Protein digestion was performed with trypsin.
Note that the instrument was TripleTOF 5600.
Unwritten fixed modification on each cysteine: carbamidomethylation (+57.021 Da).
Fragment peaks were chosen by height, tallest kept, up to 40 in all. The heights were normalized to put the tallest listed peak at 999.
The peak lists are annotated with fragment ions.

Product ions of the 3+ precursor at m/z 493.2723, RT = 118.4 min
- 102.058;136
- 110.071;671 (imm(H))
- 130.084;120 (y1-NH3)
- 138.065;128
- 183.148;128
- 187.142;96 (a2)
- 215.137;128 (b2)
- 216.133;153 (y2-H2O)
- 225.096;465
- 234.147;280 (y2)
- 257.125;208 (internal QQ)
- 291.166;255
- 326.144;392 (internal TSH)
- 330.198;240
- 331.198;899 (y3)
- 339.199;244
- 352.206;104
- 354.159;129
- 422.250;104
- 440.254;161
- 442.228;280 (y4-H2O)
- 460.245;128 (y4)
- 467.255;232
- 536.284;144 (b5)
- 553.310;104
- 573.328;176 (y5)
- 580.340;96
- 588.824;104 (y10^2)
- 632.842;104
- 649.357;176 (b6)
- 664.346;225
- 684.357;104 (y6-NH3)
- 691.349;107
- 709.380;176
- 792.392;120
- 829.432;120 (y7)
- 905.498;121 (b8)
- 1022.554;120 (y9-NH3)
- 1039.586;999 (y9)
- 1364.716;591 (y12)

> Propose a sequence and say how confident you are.
#1 ITSHPLQQLEPSK	99%

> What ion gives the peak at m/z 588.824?
The ion y10^2 gives the peak at m/z 588.824; it corresponds to the last 10 residues (HPLQQLEPSK), charge 2+.

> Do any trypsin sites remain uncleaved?
No, none.

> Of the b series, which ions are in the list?
b2, b5, b6 and b8.

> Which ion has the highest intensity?
m/z 1039.586, ion y9, the last 9 residues (PLQQLEPSK), charge 1+.